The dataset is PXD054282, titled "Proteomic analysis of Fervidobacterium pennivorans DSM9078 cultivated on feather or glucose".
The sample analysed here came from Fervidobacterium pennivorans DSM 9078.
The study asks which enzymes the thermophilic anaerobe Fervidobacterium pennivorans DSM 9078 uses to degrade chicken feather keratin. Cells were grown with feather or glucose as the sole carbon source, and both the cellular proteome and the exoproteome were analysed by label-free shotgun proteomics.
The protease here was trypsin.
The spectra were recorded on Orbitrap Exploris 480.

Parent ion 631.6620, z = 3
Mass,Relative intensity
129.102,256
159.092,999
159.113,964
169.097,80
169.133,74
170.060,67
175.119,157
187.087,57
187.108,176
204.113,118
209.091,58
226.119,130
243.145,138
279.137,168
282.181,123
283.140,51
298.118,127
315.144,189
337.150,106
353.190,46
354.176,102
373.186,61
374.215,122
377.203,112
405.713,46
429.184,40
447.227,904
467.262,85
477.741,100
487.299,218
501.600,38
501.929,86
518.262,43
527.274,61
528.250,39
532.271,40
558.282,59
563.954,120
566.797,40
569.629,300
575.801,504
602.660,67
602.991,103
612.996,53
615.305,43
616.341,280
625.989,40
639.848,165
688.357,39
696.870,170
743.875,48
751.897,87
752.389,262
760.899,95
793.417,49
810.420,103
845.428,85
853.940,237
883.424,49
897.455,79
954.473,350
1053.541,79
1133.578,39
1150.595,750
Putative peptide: SVWQNKPVGSGHEIAQR [near certain]
Precursor error: -0.6 ppm
Intensity explained: 68%
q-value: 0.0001
Protein: O-antigen polysaccharide polymerase Wzy (Ferpe_0108, H9U9S7)
Order taken from the database: S1-V2, A15-Q16
Peak labels: 159.092 W immonium, 159.113 a2, 1150.595 y11, 575.801 y11++, 954.473 y9, 569.629 y15+++, 616.341 y5, 752.389 y14-NH3++, 853.940 y15++, 487.299 y4, 315.144 int(WQ), 187.108 b2, 696.870 y13++, 639.848 y12++, 175.119 y1, 243.145 int(NK), 374.215 y3, 377.203 y6++, 810.420 y7, 477.741 y9++, 760.899 y14++, 751.897 y14-H2O++, 845.428 y15-NH3++, 169.097 b2-H2O, 1053.541 y10, 897.455 y8, 527.274 y10++, 373.186 b3, 405.713 y7++, 625.989 prec-NH3+++, 566.797 y11-H2O++, 688.357 y13-NH3++, 1133.578 y11-NH3